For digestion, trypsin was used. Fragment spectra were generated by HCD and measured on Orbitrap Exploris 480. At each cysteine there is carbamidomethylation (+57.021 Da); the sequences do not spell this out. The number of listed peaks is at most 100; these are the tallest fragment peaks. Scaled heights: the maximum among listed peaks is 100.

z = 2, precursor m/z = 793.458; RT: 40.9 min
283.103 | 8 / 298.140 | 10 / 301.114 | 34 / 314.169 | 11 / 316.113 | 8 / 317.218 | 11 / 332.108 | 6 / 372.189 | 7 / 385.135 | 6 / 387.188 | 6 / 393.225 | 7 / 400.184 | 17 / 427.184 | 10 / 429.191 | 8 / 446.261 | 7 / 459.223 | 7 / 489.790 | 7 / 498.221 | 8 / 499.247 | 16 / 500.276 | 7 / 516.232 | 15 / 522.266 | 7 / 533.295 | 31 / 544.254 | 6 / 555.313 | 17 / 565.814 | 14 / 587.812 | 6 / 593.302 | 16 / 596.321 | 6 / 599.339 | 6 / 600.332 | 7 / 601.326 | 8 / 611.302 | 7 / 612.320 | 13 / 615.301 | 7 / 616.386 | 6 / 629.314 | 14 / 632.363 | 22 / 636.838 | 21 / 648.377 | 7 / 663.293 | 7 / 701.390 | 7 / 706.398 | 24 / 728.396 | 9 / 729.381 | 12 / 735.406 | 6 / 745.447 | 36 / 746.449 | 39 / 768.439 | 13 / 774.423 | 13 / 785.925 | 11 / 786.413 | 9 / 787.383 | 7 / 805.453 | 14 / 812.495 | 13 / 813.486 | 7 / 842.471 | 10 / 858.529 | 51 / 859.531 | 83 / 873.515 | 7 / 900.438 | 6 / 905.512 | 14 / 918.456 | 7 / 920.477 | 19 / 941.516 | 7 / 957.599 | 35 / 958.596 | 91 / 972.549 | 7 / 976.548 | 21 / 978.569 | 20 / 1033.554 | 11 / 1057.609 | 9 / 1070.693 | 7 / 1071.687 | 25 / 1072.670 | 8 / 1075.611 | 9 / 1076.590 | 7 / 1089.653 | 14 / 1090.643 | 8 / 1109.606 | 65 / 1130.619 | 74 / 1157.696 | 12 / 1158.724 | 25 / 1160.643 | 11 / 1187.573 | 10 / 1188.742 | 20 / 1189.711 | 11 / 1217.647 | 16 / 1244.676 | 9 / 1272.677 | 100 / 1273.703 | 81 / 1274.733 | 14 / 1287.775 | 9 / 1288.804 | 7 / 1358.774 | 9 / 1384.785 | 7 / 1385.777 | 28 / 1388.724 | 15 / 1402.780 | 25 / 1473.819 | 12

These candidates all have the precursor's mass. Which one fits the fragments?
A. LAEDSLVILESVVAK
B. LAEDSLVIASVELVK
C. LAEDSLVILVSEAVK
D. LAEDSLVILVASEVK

Result: C, LAEDSLVILVSEAVK.

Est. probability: 99%
Peak labels: 314.169 [b(3)]; 317.218 [y(3)]; 429.191 [b(4)]; 446.261 [y(4)]; 498.221 [b(5)-H2O]; 516.232 [b(5)]; 533.295 [y(5)]; 611.302 [b(6)-H2O]; 629.314 [b(6)]; 632.363 [y(6)]; 701.390 [y(13)^2]; 728.396 [b(7)]; 745.447 [y(7)]; 858.529 [y(8)]; 957.599 [y(9)]; 1070.693 [y(10)]; 1157.696 [y(11)]